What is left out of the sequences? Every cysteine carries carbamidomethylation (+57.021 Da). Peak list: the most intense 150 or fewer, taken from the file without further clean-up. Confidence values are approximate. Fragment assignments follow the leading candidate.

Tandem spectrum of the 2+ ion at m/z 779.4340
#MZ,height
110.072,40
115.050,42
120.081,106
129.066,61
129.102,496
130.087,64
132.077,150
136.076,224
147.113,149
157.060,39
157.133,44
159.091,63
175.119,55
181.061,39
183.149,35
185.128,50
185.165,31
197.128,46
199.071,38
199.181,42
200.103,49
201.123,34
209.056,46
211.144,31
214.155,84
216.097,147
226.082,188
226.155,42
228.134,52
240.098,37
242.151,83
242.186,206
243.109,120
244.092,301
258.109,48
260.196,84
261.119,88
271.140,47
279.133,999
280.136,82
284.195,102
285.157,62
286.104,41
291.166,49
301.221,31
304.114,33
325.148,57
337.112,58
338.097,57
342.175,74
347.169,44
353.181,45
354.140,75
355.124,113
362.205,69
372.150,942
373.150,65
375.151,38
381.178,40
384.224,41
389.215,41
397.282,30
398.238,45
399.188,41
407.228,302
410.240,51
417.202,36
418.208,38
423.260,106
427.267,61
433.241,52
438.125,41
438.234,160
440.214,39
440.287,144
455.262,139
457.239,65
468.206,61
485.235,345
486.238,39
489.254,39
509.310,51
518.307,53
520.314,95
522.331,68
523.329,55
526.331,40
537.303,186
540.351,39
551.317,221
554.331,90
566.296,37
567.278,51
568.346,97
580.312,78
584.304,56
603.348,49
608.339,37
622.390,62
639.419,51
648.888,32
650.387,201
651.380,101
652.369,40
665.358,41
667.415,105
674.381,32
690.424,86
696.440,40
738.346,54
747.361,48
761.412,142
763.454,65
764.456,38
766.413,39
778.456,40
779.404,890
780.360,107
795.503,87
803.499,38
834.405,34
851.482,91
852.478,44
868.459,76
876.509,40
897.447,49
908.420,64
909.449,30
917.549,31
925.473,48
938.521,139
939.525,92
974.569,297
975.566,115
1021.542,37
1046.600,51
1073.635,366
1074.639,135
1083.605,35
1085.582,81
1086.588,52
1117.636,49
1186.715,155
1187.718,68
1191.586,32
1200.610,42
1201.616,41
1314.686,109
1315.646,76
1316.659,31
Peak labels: y(2) +PY 279.13, y(3) +K 407.23, y(4) +L 520.31, y(6) +GI 690.42, y(7) +L 803.50, y(8) +N 917.55, y(9) +G 974.57, y(10) +V 1073.64, y(11) +I 1186.72, b(2) +NE 244.09, b(3) +Q 372.15, b(4) +I 485.24, b(5) +V 584.30, b(8) +GNL 868.46, b(9) +G 925.47, y(3)-18 389.22, b(2)-18 226.08, b(3)-18 354.14, b(3)-17 355.12, b(4)-17 468.21, b(5)-18 566.30, b(5)-17 567.28, b(7)-17 738.35, b(10)-17 1021.54, a(2) 216.10, a(4) 457.24, QI-28 internal 214.16, KP internal 226.16, NL internal 228.13, EQ-18 internal 240.10, QI internal 242.15, LK internal 242.19, EQ internal 258.11, VGN internal 271.14, LGI internal 284.20, GNL internal 285.16, GNLG internal 342.18, IVGN internal 384.22, LGIL internal 397.28, QIVG internal 398.24, immonium Y 136.08, y(2)+i 280.14, b(3)+i 373.15, b(4)+i 486.24, y(9)+i 975.57, y(10)+i 1074.64, y(11)+i 1187.72
Candidate sequences:
#1 NEQIVGNLGILKPY | firm, 99%
Mods: none
Calculated mass: 1556.8562 Da
Species: Segatella baroniae
Measured neutral mass: 1556.853 Da
Cleavage: one end was not made by the enzyme
Order not shown by the fragments: N1-E2, P13-Y14

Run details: The biological source of the sample is Segatella baroniae B14. Experimental condition: strain: B14; material: cells; medium: M2-B. Digestion was done with trypsin. Mass spectrometer: Q Exactive HF. Fragmentation method: HCD.